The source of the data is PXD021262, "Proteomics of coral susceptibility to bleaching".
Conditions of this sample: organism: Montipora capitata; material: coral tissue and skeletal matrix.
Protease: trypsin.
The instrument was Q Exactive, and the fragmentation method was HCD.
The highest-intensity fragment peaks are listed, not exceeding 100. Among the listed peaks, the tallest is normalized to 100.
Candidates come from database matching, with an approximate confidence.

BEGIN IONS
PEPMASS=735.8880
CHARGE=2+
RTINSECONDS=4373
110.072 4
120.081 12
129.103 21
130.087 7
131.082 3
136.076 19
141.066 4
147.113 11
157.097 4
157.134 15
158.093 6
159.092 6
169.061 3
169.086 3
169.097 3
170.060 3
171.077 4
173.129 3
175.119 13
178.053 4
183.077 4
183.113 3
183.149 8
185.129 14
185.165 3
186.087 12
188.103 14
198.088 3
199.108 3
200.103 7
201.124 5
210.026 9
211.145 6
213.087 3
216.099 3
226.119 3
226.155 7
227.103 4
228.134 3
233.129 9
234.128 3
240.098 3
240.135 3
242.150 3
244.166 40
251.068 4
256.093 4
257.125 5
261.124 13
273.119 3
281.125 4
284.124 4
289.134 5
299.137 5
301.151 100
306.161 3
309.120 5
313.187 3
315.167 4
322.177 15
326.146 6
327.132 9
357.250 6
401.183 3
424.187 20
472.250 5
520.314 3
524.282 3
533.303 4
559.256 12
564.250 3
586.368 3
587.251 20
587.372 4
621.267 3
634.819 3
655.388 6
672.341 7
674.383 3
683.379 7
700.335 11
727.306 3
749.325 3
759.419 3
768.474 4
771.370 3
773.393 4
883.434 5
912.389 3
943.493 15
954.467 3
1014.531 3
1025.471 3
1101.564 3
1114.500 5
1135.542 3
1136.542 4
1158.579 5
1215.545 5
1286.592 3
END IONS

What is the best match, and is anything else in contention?
LAQGSAPYYYLPK
Confidence: 99%

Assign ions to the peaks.
* 244.166 = y2
* 129.103 = y1-H2O
* 424.187 = int PYY
* 587.251 = int PYYY
* 136.076 = imm. Y
* 157.134 = a2
* 943.493 = y7
* 185.129 = b2
* 147.113 = y1
* 700.335 = int PYYYL
* 226.155 = y2-H2O
* 683.379 = y5
* 130.087 = y1-NH3
* 357.250 = y3
* 1158.579 = y10
* 472.250 = y7^2+
* 257.125 = int AQG
* 313.187 = b3
* 1014.531 = y8
* 273.119 = int QGS
* 216.099 = int GSA
* 520.314 = y4
* 634.819 = y11-H2O^2+
* 1101.564 = y9
* 198.088 = int GSA-H2O
* 771.370 = b8-NH3

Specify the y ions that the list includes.
y1, y2, y3, y4, y5, y7, y8, y9 and y10.

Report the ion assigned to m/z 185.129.
At m/z 185.129: b2, corresponding to the first 2 residues (LA), charge 1+.